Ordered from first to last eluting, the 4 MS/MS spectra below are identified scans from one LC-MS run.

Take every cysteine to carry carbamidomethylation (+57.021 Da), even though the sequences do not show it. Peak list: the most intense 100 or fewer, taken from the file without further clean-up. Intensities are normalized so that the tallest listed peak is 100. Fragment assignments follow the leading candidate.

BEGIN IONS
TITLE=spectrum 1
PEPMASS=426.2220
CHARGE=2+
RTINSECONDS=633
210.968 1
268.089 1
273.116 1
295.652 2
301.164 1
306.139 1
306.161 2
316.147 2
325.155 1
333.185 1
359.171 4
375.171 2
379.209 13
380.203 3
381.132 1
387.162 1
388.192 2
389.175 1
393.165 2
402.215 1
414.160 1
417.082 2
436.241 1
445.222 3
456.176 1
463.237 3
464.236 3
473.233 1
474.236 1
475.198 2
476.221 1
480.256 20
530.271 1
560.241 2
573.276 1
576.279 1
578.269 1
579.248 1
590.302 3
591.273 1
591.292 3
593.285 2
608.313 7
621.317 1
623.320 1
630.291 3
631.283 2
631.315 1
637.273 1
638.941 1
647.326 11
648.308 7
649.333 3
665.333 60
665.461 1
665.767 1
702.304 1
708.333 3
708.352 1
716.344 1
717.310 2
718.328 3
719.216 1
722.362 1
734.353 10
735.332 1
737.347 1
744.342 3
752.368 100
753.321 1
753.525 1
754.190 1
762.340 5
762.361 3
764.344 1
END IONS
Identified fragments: 295.652 y5-H2O++; 379.209 y3+; 473.233 b5+; 480.256 y4+; 590.302 y5-H2O+; 591.292 y5-NH3+; 608.313 y5+; 647.326 y6-H2O+; 648.308 y6-NH3+; 665.333 y6+; 734.353 y7-H2O+; 752.368 y7+
Hits:
* VSGQTGFR, almost certain, 99%
Monoisotopic mass: 850.4297 Da
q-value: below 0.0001

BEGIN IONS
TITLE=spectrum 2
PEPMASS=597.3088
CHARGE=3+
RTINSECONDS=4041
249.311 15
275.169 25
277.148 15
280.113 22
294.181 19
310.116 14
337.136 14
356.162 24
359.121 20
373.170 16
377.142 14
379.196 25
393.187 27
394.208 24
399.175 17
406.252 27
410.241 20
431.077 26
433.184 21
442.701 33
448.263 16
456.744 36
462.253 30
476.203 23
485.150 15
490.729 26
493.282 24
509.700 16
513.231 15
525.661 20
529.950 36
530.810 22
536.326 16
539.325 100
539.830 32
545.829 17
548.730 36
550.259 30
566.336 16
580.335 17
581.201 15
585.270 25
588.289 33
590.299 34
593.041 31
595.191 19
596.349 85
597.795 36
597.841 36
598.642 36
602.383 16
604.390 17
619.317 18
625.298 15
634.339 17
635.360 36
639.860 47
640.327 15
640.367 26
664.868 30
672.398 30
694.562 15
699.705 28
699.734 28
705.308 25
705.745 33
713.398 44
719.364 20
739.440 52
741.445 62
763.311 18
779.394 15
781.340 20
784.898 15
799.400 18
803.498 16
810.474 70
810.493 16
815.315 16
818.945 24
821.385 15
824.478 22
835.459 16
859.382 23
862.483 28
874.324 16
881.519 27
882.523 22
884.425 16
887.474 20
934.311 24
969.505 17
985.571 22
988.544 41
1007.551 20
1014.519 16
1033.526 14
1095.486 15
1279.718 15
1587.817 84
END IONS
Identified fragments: 275.169 y2+; 337.136 a3+; 530.810 y10-NH3++; 539.325 y10++; 539.830 y10++ 13C; 602.383 y5+; 639.860 y12++; 640.367 y12++ 13C; 713.398 y13++; 739.440 y6+; 784.898 y14-NH3++; 810.474 y7+; 881.519 y8+; 882.523 y8+ 13C
Hits:
* GFCFSNPVAAHTLLQK, almost certain, 99%
Monoisotopic mass: 1788.8981 Da
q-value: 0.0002

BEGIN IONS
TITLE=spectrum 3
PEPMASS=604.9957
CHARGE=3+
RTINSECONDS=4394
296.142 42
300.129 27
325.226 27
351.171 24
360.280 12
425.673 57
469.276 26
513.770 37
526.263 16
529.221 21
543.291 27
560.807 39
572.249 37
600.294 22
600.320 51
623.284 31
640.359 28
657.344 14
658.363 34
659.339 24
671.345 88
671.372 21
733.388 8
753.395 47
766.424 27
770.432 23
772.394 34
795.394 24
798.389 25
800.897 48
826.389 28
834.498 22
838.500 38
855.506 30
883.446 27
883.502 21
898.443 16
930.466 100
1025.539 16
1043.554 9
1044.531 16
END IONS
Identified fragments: 300.129 internal-NQG; 469.276 b4+; 513.770 y9-NH3++; 600.320 y4+; 657.344 b6+; 671.345 y5+; 753.395 b7-NH3+; 770.432 b7+; 772.394 y6+; 855.506 a8+; 883.502 b8+; 930.466 y8+; 1025.539 y9-H2O+; 1043.554 y9+
Hits:
* LINQGMILGTTAYVYR, highly likely, 90%
Monoisotopic mass: 1811.9604 Da
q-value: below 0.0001

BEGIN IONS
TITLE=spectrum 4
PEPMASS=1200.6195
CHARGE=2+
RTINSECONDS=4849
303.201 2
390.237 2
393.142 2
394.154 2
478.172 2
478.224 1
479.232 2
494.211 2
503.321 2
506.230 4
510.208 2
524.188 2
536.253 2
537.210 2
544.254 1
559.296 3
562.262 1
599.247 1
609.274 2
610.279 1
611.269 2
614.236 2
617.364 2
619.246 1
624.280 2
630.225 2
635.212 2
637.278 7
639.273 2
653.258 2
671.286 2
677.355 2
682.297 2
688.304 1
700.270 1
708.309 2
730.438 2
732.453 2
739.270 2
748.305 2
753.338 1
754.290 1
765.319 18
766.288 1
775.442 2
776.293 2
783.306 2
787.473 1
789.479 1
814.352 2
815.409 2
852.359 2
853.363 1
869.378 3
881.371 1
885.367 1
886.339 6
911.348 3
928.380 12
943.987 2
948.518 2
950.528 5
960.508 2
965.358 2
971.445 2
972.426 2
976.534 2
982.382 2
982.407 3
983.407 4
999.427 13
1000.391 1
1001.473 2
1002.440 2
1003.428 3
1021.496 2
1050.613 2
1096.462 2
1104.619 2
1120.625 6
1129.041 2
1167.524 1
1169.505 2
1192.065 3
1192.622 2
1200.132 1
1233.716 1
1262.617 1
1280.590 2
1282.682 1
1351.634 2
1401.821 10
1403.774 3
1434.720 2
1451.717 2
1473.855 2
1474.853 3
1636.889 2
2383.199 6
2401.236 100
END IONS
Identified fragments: 303.201 y3+; 390.237 y4+; 393.142 internal-DNY; 503.321 y5+; 506.230 b4+; 537.210 internal-NYMQ; 617.364 y6+; 619.246 b5-H2O+; 730.438 y7+; 748.305 b6-NH3+; 765.319 b6+; 787.473 y8+; 911.348 b7-NH3+; 928.380 b7+; 950.528 y9+; 982.407 b8-NH3+; 999.427 b8+; 1096.462 b9+; 1120.625 y11+; 1167.524 b10+; 1233.716 y12+; 1280.590 b11+; 1351.634 b12+; 1401.821 y14+
Hits:
* IDNYMQYAPAIAVYGLNLSGVK, almost certain, 99%
Monoisotopic mass: 2399.2195 Da
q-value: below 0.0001

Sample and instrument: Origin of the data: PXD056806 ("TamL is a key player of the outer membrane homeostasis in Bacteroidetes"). The analysed material came from Flavobacterium johnsoniae. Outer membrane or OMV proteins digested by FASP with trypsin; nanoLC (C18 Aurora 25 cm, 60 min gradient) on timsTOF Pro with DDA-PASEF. Conditions of this sample: medium: CYE medium. Digestion enzyme: trypsin. Data were collected on timsTOF Pro.